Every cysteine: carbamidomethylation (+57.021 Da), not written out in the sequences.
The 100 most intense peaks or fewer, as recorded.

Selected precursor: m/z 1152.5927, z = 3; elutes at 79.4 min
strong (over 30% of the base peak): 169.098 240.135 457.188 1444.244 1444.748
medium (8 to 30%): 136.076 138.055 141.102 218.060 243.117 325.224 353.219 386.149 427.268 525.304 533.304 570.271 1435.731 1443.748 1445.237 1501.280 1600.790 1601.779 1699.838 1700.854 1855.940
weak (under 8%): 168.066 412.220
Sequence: GCPAALPLSNLYETLGVVGSTTTQLYTDRTEK
Confidence in the match: fairly confident, 90%
Also possible: none
PTMs: only the fixed ones; Precursor mass error: +7.9 ppm; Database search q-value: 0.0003; Species: Equus caballus; Precursor neutral mass: 3454.756 Da
Assigned peaks: 240.135 [int PAA] | 457.188 [b5] | 1444.748 [y26²⁺ iso2] | 1444.244 [y26²⁺ iso1] | 1443.748 [y26²⁺] | 1600.790 [b15] | 353.219 [int PAAL] | 570.271 [b6] | 525.304 [int PLSNL] | 1855.940 [b18] | 1699.838 [y15] | 218.060 [b2] | 1700.854 [y15 iso1] | 386.149 [b4] | 533.304 [y4] | 136.076 [imm Y] | 412.220 [int PLSN]

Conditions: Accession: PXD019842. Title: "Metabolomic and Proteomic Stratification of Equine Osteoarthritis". Biological source: Equus caballus. Sample conditions: material: synovial fluid; extract: ProteoMiner depleted. Digestion: trypsin. Instrument: Q Exactive.